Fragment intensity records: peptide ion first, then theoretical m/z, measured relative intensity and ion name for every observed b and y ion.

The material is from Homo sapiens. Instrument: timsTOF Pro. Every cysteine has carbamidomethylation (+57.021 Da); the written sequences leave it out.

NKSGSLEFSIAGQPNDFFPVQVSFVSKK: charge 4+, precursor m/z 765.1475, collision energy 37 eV
461.308 | 711 y4
474.231 | 90 b5
559.832 | 243 y10++
587.315 | 999 b6
633.366 | 774 y11++
695.409 | 657 y6
706.900 | 747 y12++
716.357 | 648 b7
794.477 | 540 y7
863.426 | 558 b8
869.962 | 594 y15++
922.536 | 639 y8
950.458 | 864 b9
998.020 | 873 y18++
1021.604 | 918 y9
1054.562 | 711 y19++
1118.657 | 252 y10

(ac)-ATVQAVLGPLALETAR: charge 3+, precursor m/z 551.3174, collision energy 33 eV
314.171 | 781 b3
589.330 | 999 y5
612.335 | 548 b6
660.367 | 395 y6
719.425 | 451 y14++
773.452 | 685 y7
927.526 | 185 y9

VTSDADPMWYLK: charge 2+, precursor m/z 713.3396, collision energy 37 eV
403.182 | 646 b4
423.260 | 663 y3
474.219 | 705 b5
589.246 | 588 b6
609.340 | 369 y4
686.299 | 604 b7
837.433 | 999 y6
952.460 | 420 y7
1023.497 | 453 y8
1225.556 | 520 y10
1326.604 | 395 y11

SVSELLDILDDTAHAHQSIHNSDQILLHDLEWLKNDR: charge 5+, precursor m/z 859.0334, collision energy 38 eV
404.189 | 815 y3
516.266 | 736 b5
532.284 | 605 y4
629.350 | 981 b6
663.333 | 964 y10++
744.377 | 350 b7
831.447 | 552 y6
859.423 | 999 b16++
966.969 | 605 b18++

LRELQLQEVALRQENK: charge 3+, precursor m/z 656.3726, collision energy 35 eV
270.192 | 271 b2
377.235 | 542 b6++
399.235 | 457 b3
505.785 | 859 b8++
512.319 | 349 b4
607.828 | 318 y10++
640.378 | 643 b5
674.358 | 651 y5
725.430 | 70 b12++
753.462 | 410 b6
787.442 | 999 y6
849.463 | 410 y14++
853.981 | 775 b14++
858.479 | 743 y7
881.520 | 589 b7
911.003 | 720 b15++
957.548 | 325 y8
1109.631 | 441 b9

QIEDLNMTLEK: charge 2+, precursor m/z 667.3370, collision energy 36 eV
389.239 | 135 y3
490.287 | 225 y4
621.328 | 797 y5
735.371 | 999 y6
848.455 | 561 y7
963.482 | 528 y8
1092.524 | 270 y9
1205.608 | 270 y10

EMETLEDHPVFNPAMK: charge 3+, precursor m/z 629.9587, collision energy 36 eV
278.153 | 456 y2
349.190 | 570 y3
446.243 | 351 y4
520.771 | 447 y9++
642.806 | 265 y11++
664.795 | 383 b11++
699.348 | 999 y12++
749.872 | 265 y13++
806.423 | 41 y7
903.476 | 643 y8

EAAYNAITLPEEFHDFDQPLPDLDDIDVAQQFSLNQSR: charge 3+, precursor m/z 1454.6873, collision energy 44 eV
272.124 | 999 b3
504.252 | 844 y4
620.267 | 456 b6
733.352 | 689 b7
947.483 | 757 b9
1178.591 | 495 y10
1200.095 | 970 y21++
1392.687 | 504 y12
1449.690 | 378 b13
1485.688 | 301 b26++

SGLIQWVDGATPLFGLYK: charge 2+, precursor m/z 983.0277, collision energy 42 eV
258.145 | 999 b3
371.229 | 658 b4
480.282 | 597 y4
499.287 | 865 b5
627.350 | 432 y5
685.367 | 402 b6
784.435 | 353 b7
837.487 | 536 y7
899.462 | 432 b8
938.535 | 512 y8
1009.572 | 457 y9
1027.521 | 378 b10
1066.593 | 268 y10
1128.568 | 280 b11
1181.620 | 469 y11
1280.688 | 274 y12
1466.768 | 390 y13

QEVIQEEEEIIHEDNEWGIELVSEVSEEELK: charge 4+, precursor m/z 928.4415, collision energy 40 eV
357.177 | 934 b3
389.239 | 617 y3
470.261 | 609 b4
518.282 | 601 y4
574.788 | 617 y10++
631.330 | 999 y11++
647.325 | 495 y5
727.362 | 430 b6
734.357 | 341 y6
833.425 | 333 y7
962.468 | 715 y8
982.940 | 593 b16++
1049.500 | 699 y9
1075.979 | 309 b17++
1148.568 | 942 y10
1161.032 | 820 b19++
1186.050 | 503 y20++
1225.553 | 544 b20++
1227.574 | 569 b10
1340.658 | 479 b11

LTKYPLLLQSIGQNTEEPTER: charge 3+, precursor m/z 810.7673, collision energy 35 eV
304.162 | 321 y2
502.262 | 620 y4
506.297 | 379 b4
579.350 | 999 b10++
580.763 | 773 y10++
603.350 | 635 b5
631.305 | 642 y5
664.403 | 394 b12++
716.434 | 532 b6
744.850 | 795 y13++
760.347 | 700 y6
801.392 | 656 y14++
829.518 | 613 b7
857.934 | 561 y15++
861.395 | 795 y7
942.602 | 452 b8
963.002 | 940 y17++
975.438 | 416 y8
1103.496 | 66 y9
1160.518 | 438 y10
1360.634 | 262 y12

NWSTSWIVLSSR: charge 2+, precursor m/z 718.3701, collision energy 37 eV
301.130 | 999 b2
349.183 | 878 y3
561.336 | 444 y5
674.420 | 726 y6
860.499 | 585 y7
947.531 | 474 y8
1048.579 | 464 y9
1135.611 | 555 y10